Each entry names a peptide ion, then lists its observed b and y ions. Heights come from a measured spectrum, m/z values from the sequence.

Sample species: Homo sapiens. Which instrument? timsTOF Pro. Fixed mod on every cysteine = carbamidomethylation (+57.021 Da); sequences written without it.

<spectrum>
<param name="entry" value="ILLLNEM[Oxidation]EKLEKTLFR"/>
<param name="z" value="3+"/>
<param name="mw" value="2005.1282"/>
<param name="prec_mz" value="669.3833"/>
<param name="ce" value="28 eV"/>
<mz>227.175 340.259 793.457 833.945 890.487 1571.871</mz>
<rel>100.0 56.4 17.7 96.8 87.1 59.7</rel>
<assignment>"b2" "b3" "y6" "y13^2" "y14^2" "b13"</assignment>
</spectrum>

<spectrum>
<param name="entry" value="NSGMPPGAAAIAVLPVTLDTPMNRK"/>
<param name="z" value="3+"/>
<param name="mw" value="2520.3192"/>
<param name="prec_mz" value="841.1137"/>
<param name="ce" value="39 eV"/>
<mz>259.104 373.703 390.144 636.342 645.350 746.398 783.345 1018.072 1066.599 1075.556 1160.629 1250.656 1271.678 1554.867</mz>
<rel>81.0 95.2 38.1 57.1 90.5 32.2 35.7 61.9 100.0 60.7 59.5 54.8 23.8 27.4</rel>
<assignment>"b3" "y6^2" "b4" "y11^2" "y5" "y6" "b9" "y20^2" "y21^2" "y9" "y23^2" "b14" "y11" "y14"</assignment>
</spectrum>

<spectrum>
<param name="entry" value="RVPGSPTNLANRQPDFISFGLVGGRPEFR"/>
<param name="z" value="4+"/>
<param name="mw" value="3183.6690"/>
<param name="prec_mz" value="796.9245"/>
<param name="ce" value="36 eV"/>
<mz>256.177 322.187 352.696 497.277 544.304 548.283 554.299 695.383 696.379 704.384 717.896 744.905 791.430 802.419 897.470 922.510 976.011 1087.601 1107.591 1134.598 1263.692</mz>
<rel>58.0 76.0 39.0 56.0 100.0 47.0 51.0 23.0 24.0 13.0 23.0 22.0 38.0 30.0 50.0 29.0 52.0 9.0 49.0 45.0 47.0</rel>
<assignment>"b2" "y2" "y5^2" "b10^2" "y10^2" "y4" "b11^2" "b7" "b13^2" "y5" "y13^2" "b14^2" "y14^2" "b15^2" "y16^2" "b9" "b18^2" "y10" "b11" "b21^2" "b12"</assignment>
</spectrum>

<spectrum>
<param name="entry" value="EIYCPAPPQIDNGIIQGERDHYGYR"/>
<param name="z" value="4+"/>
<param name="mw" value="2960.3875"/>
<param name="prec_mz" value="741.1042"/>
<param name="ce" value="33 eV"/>
<mz>348.167 406.197 483.731 566.228 576.763 663.281 695.326 697.334 734.318 753.876 782.387 839.408 896.922 928.423 953.464 1066.019 1114.546 1198.591 1455.657</mz>
<rel>88.0 50.0 38.0 21.7 66.3 92.4 42.4 54.3 83.7 100.0 38.0 44.6 23.9 37.0 20.7 56.5 63.0 29.3 64.1</rel>
<assignment>"y5^2" "b3" "y7^2" "b4" "y9^2" "b5" "y5" "y11^2" "b6" "y12^2" "y13^2" "y14^2" "y15^2" "b8" "y16^2" "y18^2" "y19^2" "y21^2" "b13"</assignment>
</spectrum>

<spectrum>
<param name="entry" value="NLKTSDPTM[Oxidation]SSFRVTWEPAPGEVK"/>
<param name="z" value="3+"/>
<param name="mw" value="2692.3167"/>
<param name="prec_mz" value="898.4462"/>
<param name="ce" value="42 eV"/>
<mz>659.336 697.388 1047.502 1075.515 1119.031</mz>
<rel>56.7 51.0 24.0 61.5 100.0</rel>
<assignment>"b6" "y7" "b18^2" "y19^2" "y20^2"</assignment>
</spectrum>

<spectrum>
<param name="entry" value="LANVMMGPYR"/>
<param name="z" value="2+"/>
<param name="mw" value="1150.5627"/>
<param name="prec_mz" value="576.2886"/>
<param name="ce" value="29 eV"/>
<mz>299.171 338.182 398.240 435.235 492.257 529.280 623.297 660.321 717.342 754.337 853.406 967.449 1038.486</mz>
<rel>82.7 20.0 30.8 26.5 76.2 29.7 100.0 18.9 29.7 93.0 17.8 27.6 37.8</rel>
<assignment>"b3" "y2" "b4" "y3" "y4" "b5" "y5" "b6" "b7" "y6" "y7" "y8" "y9"</assignment>
</spectrum>

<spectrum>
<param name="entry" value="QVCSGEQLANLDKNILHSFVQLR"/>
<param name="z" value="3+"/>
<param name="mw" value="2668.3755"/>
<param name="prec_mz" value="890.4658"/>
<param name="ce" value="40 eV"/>
<mz>228.134 443.748 475.197 500.290 613.854 662.398 749.430 779.370 884.497 892.454 941.039 999.573 1005.068 1098.100 1141.616 1221.632 1226.700 1271.166 1315.595</mz>
<rel>10.2 86.4 47.7 100.0 53.4 54.5 23.9 79.5 30.7 62.5 44.3 10.2 81.8 64.8 54.5 46.6 71.6 21.6 33.0</rel>
<assignment>"b2" "y7^2" "b4" "y8^2" "y10^2" "y5" "y6" "b14^2" "y15^2" "b16^2" "y16^2" "y8" "y17^2" "y19^2" "y20^2" "y21^2" "y10" "y22^2" "b12"</assignment>
</spectrum>

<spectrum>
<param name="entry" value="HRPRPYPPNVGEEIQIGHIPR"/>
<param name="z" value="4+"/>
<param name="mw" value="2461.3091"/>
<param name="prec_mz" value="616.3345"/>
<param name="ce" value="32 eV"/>
<mz>385.256 522.315 558.297 579.336 607.831 636.341 692.420 700.863 765.384 820.479 885.955 933.563 971.008</mz>
<rel>39.7 68.5 71.2 79.4 74.0 12.3 52.1 42.5 100.0 37.0 72.6 47.9 64.4</rel>
<assignment>"y3" "y4" "b9^2" "y5" "b10^2" "b11^2" "y6" "b12^2" "b13^2" "y7" "b15^2" "y8" "b17^2"</assignment>
</spectrum>

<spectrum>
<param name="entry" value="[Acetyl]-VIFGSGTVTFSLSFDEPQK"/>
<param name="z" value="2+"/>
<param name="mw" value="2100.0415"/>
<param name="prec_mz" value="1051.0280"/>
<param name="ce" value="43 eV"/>
<mz>603.314 803.430 1050.510 1051.546 1498.742 1555.764</mz>
<rel>90.8 90.8 92.3 100.0 36.9 69.2</rel>
<assignment>"b6" "b8" "y9" "b10" "y13" "y14"</assignment>
</spectrum>

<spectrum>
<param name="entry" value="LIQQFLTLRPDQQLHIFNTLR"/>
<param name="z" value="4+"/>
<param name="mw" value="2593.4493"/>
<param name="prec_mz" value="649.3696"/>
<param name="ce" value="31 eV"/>
<mz>450.756 503.294 507.298 630.361 650.362 763.446 926.513 1056.589 1481.786</mz>
<rel>85.2 100.0 87.8 27.0 32.4 28.4 12.2 83.8 16.2</rel>
<assignment>"y7^2" "y4" "y8^2" "b5" "y5" "y6" "y15^2" "y17^2" "y12"</assignment>
</spectrum>

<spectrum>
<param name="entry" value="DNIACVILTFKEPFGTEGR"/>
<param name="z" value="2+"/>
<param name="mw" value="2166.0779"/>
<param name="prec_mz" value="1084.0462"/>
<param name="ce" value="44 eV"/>
<mz>343.161 414.198 519.252 763.373 786.381 892.416 1167.579 1268.627 1494.795</mz>
<rel>61.9 86.9 84.2 100.0 46.0 27.6 27.6 27.6 11.8</rel>
<assignment>"b3" "b4" "y5" "y7" "b7" "y8" "y10" "y11" "y13"</assignment>
</spectrum>

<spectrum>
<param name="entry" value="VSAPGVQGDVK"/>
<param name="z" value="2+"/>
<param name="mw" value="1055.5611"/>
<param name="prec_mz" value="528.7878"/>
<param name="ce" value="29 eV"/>
<mz>246.181 361.208 412.219 418.230 546.288 645.357 696.367 702.378 799.431 811.394 870.468 957.500</mz>
<rel>68.5 28.3 7.9 23.6 48.0 30.7 52.0 100.0 60.6 10.2 25.2 87.4</rel>
<assignment>"y2" "y3" "b5" "y4" "y5" "y6" "b8" "y7" "y8" "b9" "y9" "y10"</assignment>
</spectrum>

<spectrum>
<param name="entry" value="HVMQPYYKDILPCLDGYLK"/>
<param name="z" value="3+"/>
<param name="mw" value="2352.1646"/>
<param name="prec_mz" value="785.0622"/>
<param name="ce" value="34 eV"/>
<mz>237.135 368.175 480.282 595.309 799.418 993.506 1059.026 1108.560 1275.619</mz>
<rel>38.2 45.6 79.4 55.9 32.3 100.0 54.4 76.5 29.4</rel>
<assignment>"b2" "b3" "y4" "y5" "y13^2" "y16^2" "y17^2" "y18^2" "b10"</assignment>
</spectrum>